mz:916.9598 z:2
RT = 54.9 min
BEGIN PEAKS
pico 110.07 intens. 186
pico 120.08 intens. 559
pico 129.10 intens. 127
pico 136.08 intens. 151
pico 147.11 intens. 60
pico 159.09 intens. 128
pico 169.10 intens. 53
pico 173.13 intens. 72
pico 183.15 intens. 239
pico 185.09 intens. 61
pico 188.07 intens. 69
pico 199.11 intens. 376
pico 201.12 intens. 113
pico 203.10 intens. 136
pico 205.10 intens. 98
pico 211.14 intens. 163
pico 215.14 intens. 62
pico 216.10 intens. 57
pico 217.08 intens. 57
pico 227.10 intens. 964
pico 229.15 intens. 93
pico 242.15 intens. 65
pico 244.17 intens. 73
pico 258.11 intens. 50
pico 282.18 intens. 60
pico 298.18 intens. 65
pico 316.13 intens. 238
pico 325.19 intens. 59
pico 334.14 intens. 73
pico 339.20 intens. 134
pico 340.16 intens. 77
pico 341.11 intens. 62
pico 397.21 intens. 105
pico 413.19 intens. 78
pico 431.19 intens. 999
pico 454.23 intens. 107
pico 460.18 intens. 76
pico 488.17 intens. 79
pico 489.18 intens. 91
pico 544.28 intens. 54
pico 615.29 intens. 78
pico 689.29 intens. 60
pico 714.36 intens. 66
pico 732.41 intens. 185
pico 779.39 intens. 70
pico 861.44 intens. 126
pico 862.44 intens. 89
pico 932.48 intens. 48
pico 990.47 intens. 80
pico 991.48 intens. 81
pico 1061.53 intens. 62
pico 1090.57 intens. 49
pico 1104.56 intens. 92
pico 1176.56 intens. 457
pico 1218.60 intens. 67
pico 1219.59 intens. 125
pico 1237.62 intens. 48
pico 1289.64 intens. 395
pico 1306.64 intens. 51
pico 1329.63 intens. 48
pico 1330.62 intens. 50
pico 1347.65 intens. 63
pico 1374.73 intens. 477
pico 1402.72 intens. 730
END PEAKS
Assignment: RVFITDEAEDLIPEW
Posterior probability: 0.99
Could also be: none close
Modifications: none
Formula: C84H125N19O27
Theoretical neutral mass: 1831.8992 Da
Mass error: +3.2 ppm
Matched intensity: 66%
Bond coverage: 9 of 14
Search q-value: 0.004
Cleavage: one end was not made by the enzyme
Stretches of unproven order: R1-D6
Labelled peaks: 120.08: imm. F; 159.09: imm. W; 183.15: IP-CO internal; 199.11: PE-CO internal; 205.10: y1; 211.14: IP internal; 215.14: IT internal; 217.08: TD internal; 227.10: PE internal; 316.13: y2-H2O; 334.14: y2; 413.19: y3-H2O; 431.19: y3; 544.28: y4; 732.41: b6; 861.44: b7; 932.48: b8; 1061.53: b9; 1176.56: b10; 1289.64: b11; 1374.73: a12; 1402.72: b12

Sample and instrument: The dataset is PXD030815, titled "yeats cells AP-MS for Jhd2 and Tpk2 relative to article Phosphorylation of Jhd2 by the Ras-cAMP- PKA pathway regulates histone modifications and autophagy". The sample was taken from Saccharomyces cerevisiae. Experimental condition: material: affinity-purified protein complexes from cell lysate; medium: YPD rich medium; time: grown to OD600 1.0; extract: anti-FLAG or IgG bead affinity purification, on-bead trypsin digest. The protein sample was treated with trypsin for digestion. The peptide ions were fragmented by HCD; the mass spectrometer was Q Exactive HF.